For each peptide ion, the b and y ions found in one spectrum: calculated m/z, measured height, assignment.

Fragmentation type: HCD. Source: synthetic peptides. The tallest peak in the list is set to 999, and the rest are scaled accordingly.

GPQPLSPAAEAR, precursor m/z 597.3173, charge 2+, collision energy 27
155.0815 | 90 b2
175.1190 | 37 y1
246.1561 | 28 y2
283.1401 | 228 b3
380.1928 | 33 b4
456.2509 | 147 y9^2
493.2769 | 48 b5
520.2802 | 46 y10^2
568.8066 | 32 y11^2
580.3090 | 51 b6
614.3256 | 235 y6
701.3577 | 141 y7
814.4418 | 62 y8
911.4945 | 999 y9
1039.5531 | 66 y10

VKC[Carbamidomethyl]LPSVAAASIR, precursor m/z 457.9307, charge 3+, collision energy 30
175.1190 | 441 y1
228.1707 | 24 b2
251.1463 | 35 b4^2
259.1583 | 40 y5^2
288.2030 | 69 y2
343.1887 | 52 b6^2
375.2350 | 391 y3
388.2013 | 48 b3
392.7229 | 34 b7^2
428.2415 | 50 b8^2
436.2534 | 83 y9^2
446.2722 | 856 y4
501.2854 | 135 b4
517.3093 | 983 y5
588.3464 | 999 y6
636.8583 | 32 y12^2
685.3702 | 290 b6
687.4148 | 142 y7
774.4468 | 73 y8
784.4386 | 142 b7
855.4757 | 28 b8
871.4996 | 37 y9

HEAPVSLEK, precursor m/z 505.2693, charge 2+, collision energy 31
147.1128 | 999 y1
267.1088 | 730 b2
276.1554 | 341 y2
338.1459 | 270 b3
476.2715 | 111 y4
534.2671 | 150 b5
621.2991 | 447 b6
672.3926 | 257 y6
734.3832 | 195 b7
743.4298 | 652 y7
863.4258 | 193 b8
872.4724 | 355 y8

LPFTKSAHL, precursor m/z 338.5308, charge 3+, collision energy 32
132.1019 | 165 y1
269.1608 | 999 y2
278.1661 | 34 y5^2
340.1979 | 230 y3
402.2242 | 87 y7^2
427.2299 | 353 y4
450.7505 | 79 y8^2
555.3250 | 262 y5
656.3726 | 528 y6
803.4410 | 318 y7

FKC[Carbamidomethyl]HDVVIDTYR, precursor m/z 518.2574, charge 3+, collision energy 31
175.1190 | 103 y1
276.1707 | 23 b2
287.1338 | 29 b4^2
334.1741 | 40 y5^2
338.1823 | 60 y2
344.6472 | 488 b5^2
383.7083 | 14 y6^2
394.1814 | 602 b6^2
433.2425 | 6 y7^2
436.2013 | 19 b3
439.2299 | 460 y3
443.7156 | 414 b7^2
500.2577 | 82 b8^2
554.2569 | 922 y4
557.7711 | 27 b9^2
559.2855 | 50 y9^2
573.2602 | 42 b4
608.2950 | 13 b10^2
639.3008 | 118 y10^2
667.3409 | 999 y5
688.2872 | 220 b5
703.3483 | 103 y11^2
766.4094 | 441 y6
787.3556 | 245 b6
865.4778 | 112 y7
886.4240 | 190 b7
980.5048 | 56 y8
999.5081 | 10 b8
1117.5636 | 9 y9

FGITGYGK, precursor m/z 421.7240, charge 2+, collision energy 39
147.1128 | 322 y1
204.1343 | 999 y2
205.0972 | 230 b2
367.1976 | 435 y3
424.2191 | 397 y4
525.2667 | 528 y5
638.3508 | 45 y6
695.3723 | 159 y7

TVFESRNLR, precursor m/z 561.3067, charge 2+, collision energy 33
175.1190 | 999 y1
201.1234 | 685 b2
288.2030 | 108 y2
323.1932 | 718 y5^2
348.1918 | 105 b3
387.7145 | 59 y6^2
402.2459 | 82 y3
461.2487 | 249 y7^2
510.7829 | 134 y8^2
720.3675 | 100 b6
774.4217 | 127 y6
834.4105 | 162 b7
921.4901 | 169 y7
947.4945 | 217 b8

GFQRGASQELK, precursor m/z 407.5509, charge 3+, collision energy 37
147.1128 | 999 y1
205.0972 | 127 b2
260.1969 | 649 y2
389.2395 | 104 y3
444.7485 | 49 y8^2
489.2568 | 70 b4
508.7778 | 290 y9^2
546.2783 | 48 b5
582.3120 | 24 y10^2
604.3301 | 158 y5
617.3154 | 51 b6
675.3672 | 24 y6
704.3475 | 27 b7
732.3887 | 78 y7

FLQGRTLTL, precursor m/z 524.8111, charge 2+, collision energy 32
132.1019 | 93 y1
261.1598 | 153 b2
346.2336 | 2 y3
352.1979 | 12 b6^2
389.2183 | 22 b3
394.7349 | 79 y7^2
408.7400 | 6 b7^2
447.2813 | 2 y4
451.2769 | 20 y8^2
459.2638 | 5 b8^2
602.3409 | 22 b5
603.3824 | 16 y5
660.4039 | 428 y6
703.3886 | 49 b6
788.4625 | 999 y7
816.4727 | 100 b7
901.5466 | 112 y8
917.5203 | 40 b8

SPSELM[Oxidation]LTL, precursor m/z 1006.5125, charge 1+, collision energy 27
185.0921 | 35 b2
233.1496 | 7 y2
272.1241 | 12 b3
346.2336 | 26 y3
401.1667 | 175 b4
493.2690 | 170 y4
514.2507 | 425 b5
606.3531 | 118 y5
661.2861 | 809 b6
735.3957 | 24 y6
774.3702 | 999 b7
822.4277 | 32 y7
875.4179 | 559 b8
919.4805 | 50 y8

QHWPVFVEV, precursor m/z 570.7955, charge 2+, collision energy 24
118.0863 | 176 y1
247.1288 | 245 y2
346.1973 | 157 y3
398.2005 | 169 b6^2
447.7347 | 478 b7^2
452.2041 | 135 b3
512.2560 | 353 b8^2
648.3253 | 198 b5
795.3937 | 673 b6
894.4621 | 999 b7

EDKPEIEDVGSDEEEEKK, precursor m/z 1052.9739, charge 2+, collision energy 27
147.1128 | 77 y1
275.2078 | 255 y2
373.1718 | 135 b3
404.2504 | 112 y3
470.2245 | 44 b4
533.2930 | 106 y4
599.2672 | 75 b5
600.2750 | 20 b11^2
662.3356 | 58 y5
712.3512 | 203 b6
753.8439 | 20 y13^2
791.3781 | 200 y6
841.3938 | 140 b7
851.3523 | 21 b15^2
866.8916 | 706 y15^2
906.4051 | 53 y7
930.9391 | 999 y16^2
956.4207 | 293 b8
979.9211 | 206 b17^2
988.4526 | 217 y17^2
993.4371 | 92 y8
1050.4586 | 514 y9
1055.4891 | 206 b9
1112.5106 | 35 b10
1149.5270 | 395 y10
1264.5540 | 218 y11
1314.5696 | 112 b12
1393.5966 | 273 y12
1506.6805 | 79 y13
1572.6548 | 35 b14
1635.7231 | 41 y14
1701.6974 | 40 b15
1732.7760 | 333 y15
1830.7400 | 48 b16

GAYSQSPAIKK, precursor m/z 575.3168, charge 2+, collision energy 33
129.0659 | 99 b2
147.1128 | 169 y1
275.2078 | 380 y2
292.1292 | 193 b3
379.1612 | 177 b4
388.2918 | 101 y3
429.7558 | 189 y8^2
459.3289 | 28 y4
511.2875 | 308 y9^2
546.8060 | 63 y10^2
556.3817 | 463 y5
643.4138 | 592 y6
771.4723 | 322 y7
858.5043 | 999 y8
875.4258 | 29 b9
1003.5208 | 21 b10
1021.5677 | 220 y9